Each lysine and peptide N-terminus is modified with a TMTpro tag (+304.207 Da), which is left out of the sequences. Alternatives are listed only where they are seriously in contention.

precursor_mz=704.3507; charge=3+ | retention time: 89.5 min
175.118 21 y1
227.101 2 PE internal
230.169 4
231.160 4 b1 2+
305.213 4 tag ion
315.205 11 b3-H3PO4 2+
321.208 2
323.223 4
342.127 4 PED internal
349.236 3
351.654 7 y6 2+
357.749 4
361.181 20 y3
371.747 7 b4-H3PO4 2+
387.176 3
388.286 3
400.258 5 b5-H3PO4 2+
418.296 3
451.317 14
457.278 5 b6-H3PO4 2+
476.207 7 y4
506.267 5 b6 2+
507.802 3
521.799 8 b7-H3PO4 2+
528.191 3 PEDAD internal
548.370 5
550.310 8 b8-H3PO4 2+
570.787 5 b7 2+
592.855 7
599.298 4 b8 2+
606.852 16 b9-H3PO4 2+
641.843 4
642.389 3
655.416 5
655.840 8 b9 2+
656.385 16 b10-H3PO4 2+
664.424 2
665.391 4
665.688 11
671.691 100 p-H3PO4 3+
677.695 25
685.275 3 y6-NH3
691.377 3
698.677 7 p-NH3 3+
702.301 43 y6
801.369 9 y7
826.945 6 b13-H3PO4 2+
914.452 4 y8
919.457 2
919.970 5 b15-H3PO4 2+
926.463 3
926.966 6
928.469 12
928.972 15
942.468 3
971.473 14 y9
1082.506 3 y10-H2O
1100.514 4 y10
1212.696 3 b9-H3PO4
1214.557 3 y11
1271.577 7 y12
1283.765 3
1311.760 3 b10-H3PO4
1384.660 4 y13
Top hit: RVS[+79.9663]LGNEGLVPEDADR
Estimated confidence: 98%
PTMs: phosphorylation on S3; Calculated monoisotopic mass: 2110.0381 Da; Precursor mass error: -3.7 ppm; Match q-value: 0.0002

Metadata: Conditions of this sample: fraction: 5. Proteolysis was carried out with trypsin. These are HCD spectra.